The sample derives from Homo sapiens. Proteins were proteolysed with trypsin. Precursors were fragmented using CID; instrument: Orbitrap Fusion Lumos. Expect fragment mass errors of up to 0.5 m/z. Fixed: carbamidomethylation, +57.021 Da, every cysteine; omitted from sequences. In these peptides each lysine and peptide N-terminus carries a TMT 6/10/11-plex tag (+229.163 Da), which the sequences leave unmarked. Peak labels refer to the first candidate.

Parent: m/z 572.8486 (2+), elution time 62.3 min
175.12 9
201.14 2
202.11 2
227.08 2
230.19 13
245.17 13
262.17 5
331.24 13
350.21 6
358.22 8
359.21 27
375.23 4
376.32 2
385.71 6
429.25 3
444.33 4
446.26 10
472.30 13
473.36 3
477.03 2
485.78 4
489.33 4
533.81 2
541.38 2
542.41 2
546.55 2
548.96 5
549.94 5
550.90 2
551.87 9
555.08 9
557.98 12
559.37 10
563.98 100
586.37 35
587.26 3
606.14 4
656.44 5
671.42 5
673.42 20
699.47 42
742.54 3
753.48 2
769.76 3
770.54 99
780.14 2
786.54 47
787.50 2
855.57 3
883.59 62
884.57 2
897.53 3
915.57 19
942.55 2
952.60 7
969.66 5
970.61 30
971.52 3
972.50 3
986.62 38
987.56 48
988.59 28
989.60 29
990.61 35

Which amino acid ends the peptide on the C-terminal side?
Arginine, i.e. R.

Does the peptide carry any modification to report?
Modifications to report: none.

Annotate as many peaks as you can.
y1 +R	175.12
y2 +S	262.17
y3 +I	375.23
y4 +A	446.26
y5 +L	559.37
y6 +N	673.42
y7 +L	786.54
b1 +E	359.21
b2 +L	472.30
b3 +N	586.37
b4 +L	699.47
b5 +A	770.54
b6 +I	883.59
b7 +S	970.61
y2-NH3	245.17
y3-NH3	358.22
y4-NH3	429.25
y5-H2O	541.38
y6-NH3	656.44
b5-NH3	753.48
b7-H2O	952.60
a1	331.24
a2	444.33
a4	671.42
a5	742.54
a6	855.57
prec-H2O 2+	563.98
b2 13C	473.36
b3 13C	587.26
y7 13C	787.50
b6 13C	884.57
b7 13C	971.52

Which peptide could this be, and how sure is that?
1. ELNLAISR (confident, 99%)

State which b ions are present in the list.
b1, b2, b3, b4, b5, b6 and b7.